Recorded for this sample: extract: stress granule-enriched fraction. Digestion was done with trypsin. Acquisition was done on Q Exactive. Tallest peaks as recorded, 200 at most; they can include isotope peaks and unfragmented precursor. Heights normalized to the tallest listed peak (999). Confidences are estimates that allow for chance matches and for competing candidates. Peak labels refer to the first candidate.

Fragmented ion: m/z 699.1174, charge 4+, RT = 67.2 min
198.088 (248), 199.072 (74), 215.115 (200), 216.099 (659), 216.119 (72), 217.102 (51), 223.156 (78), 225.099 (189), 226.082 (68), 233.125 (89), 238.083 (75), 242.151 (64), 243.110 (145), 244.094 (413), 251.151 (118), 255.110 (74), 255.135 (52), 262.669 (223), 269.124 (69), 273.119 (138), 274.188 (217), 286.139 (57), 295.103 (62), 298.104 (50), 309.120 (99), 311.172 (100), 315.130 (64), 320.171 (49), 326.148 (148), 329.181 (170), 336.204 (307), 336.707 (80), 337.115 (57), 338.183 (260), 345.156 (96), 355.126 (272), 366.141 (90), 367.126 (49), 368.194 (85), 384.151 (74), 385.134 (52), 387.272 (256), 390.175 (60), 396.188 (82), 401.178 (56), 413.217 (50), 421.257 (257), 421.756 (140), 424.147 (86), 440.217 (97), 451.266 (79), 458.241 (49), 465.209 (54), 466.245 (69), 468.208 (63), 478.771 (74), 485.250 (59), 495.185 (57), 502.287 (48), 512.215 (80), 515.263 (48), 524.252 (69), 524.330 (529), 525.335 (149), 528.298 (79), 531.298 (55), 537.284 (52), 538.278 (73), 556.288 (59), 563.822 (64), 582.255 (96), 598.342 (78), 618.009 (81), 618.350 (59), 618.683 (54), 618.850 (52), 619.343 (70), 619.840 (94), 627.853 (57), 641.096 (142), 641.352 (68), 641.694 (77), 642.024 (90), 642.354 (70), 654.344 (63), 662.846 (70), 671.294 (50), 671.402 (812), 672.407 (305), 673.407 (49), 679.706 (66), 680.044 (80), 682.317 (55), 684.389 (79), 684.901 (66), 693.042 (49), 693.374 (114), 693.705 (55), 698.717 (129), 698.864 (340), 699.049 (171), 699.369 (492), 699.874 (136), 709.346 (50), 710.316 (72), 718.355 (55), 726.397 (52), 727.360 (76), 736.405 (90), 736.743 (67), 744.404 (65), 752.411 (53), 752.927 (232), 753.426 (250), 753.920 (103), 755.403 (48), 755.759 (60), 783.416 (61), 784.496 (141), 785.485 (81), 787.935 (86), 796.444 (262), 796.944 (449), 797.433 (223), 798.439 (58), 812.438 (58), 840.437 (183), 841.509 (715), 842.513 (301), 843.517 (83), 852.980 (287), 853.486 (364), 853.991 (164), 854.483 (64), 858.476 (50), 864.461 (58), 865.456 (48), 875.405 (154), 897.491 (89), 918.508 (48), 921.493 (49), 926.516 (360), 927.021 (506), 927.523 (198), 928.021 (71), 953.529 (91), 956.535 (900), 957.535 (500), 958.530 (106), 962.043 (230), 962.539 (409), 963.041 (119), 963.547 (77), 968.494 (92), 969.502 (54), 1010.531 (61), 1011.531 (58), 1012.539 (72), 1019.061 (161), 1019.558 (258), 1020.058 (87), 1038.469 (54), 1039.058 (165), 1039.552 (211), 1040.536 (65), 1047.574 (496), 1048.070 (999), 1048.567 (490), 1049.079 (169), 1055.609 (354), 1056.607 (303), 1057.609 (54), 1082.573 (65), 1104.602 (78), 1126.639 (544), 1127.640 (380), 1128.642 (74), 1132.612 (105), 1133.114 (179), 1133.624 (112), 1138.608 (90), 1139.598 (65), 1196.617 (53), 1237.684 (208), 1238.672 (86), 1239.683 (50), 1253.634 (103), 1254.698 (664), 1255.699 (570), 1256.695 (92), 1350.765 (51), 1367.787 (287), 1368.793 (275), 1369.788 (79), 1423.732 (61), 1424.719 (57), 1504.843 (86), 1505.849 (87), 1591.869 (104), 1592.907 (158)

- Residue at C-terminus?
  R, that is, arginine.

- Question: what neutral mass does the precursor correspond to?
  The m/z less the proton mass (1.00728), all multiplied by 4, is 2792.440 Da.

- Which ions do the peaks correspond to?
  198.09 b3-H2O, 216.10 b3, 217.10 b3 13C, 223.16 int. HI-CO, 225.10 int. SH, 226.08 int. GEG-H2O, 242.15 int. IQ, 243.11 int. GNA, 244.09 int. GEG, 251.15 int. HI, 255.11 int. SQG-H2O, 262.67 y4^2, 273.12 int. SQG, 274.19 y2, 286.14 int. AVD, 315.13 int. QGE, 320.17 int. LSH-H2O, 326.15 b4-H2O, 336.20 y5^2, 336.71 y5^2 13C, 338.18 int. LSH, 384.15 b5-NH3, 387.27 y3, 390.18 int. GNAF, 401.18 b5, 421.26 y7^2, 421.76 y7^2 13C, 451.27 int. LSHI, 466.25 int. SHIQ, 478.77 y8^2, 485.25 int. FLSH, 502.29 y13^3, 512.22 b6-H2O, 524.33 y4, 525.34 y4 13C, 528.30 y9^2, 531.30 y14^3, 563.82 y10^2, 618.01 y16^3, 619.34 y11-NH3^2, 619.84 y11-NH3^2 13C, 627.85 y11^2, 641.69 y17^3, 642.02 y17^3 13C, 642.35 y17^3 13C2, 671.40 y5, 672.41 y5 13C, 673.41 y5 13C2, 679.71 y18^3, 680.04 y18^3 13C, 682.32 b8-H2O, 684.39 y12^2, 736.41 y20^3, 736.74 y20^3 13C, 744.40 y13-NH3^2, 752.93 y13^2, 753.43 y13^2 13C, 755.40 y21^3, 784.50 y6, 787.94 y14-NH3^2, 796.44 y14^2, 796.94 y14^2 13C, 841.51 y7, 842.51 y7 13C, 843.52 y7 13C2, 852.98 y15^2, 853.49 y15^2 13C, 853.99 y15^2 13C2, 926.52 y16^2, 927.02 y16^2 13C, 927.52 y16^2 13C2, 928.02 y16^2 13C3, 953.53 y17-NH3^2, 956.54 y8, 957.54 y8 13C, 958.53 y8 13C2, 962.04 y17^2, 962.54 y17^2 13C, 963.04 y17^2 13C2, 963.55 y17^2 13C3, 1010.53 y18-NH3^2, 1019.06 y18^2, 1019.56 y18^2 13C, 1020.06 y18^2 13C2, 1039.06 y19-NH3^2, 1039.55 y19-NH3^2 13C, 1047.57 y19^2, 1048.07 y19^2 13C, 1048.57 y19^2 13C2, 1055.61 y9, 1056.61 y9 13C, 1057.61 y9 13C2, 1126.64 y10, 1127.64 y10 13C, 1128.64 y10 13C2, 1132.61 y21^2, 1133.11 y21^2 13C, 1133.62 y21^2 13C2, 1237.68 y11-NH3, 1254.70 y11, 1255.70 y11 13C, 1256.70 y11 13C2, 1350.77 y12-NH3, 1367.79 y12, 1368.79 y12 13C, 1369.79 y12 13C2, 1504.84 y13, 1505.85 y13 13C, 1591.87 y14

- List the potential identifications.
    GASQGEGLGNAFLSHIQAVDGIFHIVR [99%]